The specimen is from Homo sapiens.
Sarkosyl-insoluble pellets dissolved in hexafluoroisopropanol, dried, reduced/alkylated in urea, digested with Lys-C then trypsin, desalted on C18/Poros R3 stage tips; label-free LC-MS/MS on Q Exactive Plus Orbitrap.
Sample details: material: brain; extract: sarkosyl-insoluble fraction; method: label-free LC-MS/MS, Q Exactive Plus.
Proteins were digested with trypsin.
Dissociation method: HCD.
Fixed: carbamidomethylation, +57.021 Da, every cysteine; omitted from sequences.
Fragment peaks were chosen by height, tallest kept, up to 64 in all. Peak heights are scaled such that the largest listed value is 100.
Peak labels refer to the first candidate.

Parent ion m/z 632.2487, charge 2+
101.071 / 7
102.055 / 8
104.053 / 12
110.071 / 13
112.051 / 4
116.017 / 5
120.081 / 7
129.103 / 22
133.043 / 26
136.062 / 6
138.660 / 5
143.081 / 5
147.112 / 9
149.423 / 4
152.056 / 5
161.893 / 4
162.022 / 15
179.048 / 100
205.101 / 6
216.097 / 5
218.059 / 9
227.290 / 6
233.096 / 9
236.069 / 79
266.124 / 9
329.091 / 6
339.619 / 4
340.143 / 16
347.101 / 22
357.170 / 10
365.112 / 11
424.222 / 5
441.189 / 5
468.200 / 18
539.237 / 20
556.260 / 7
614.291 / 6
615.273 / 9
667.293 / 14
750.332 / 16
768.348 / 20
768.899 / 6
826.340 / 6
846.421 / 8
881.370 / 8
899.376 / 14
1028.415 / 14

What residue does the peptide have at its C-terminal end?
Cysteine, written C.

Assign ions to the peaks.
179.05 [y(1)]; 236.07 [y(2)]; 365.11 [y(3)]; 340.14 [b(3)]; 468.20 [b(4)]; 539.24 [b(5)]; 667.29 [b(6)]; 768.35 [b(7)]; 899.38 [b(8)]; 1028.42 [b(9)]; 218.06 [y(2)-H2O]; 347.10 [y(3)-H2O]; 750.33 [b(7)-H2O]; 881.37 [b(8)-H2O]; 441.19 [b(8)-H2O^2+]; 205.10 [int(TM-CO)]; 233.10 [int(TM)]; 266.12 [int(HQ)]; 101.07 [immonium Q]; 102.06 [immonium E]; 104.05 [immonium M]; 110.07 [immonium H]; 133.04 [immonium C(cam)]

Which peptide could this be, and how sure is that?
AMHQAQTMEGC, almost certain

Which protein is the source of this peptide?
CUGBP Elav-like family member 1 (CELF1, Q92879), residues 167 to 177.

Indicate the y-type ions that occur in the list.
y1, y2 and y3.

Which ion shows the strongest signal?
The ion y(1) gives the peak at m/z 179.048; it corresponds to the last residue (C), charge 1+.

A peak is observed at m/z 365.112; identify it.
Assignment for m/z 365.112: y(3), i.e. the last 3 residues (EGC), charge 1+.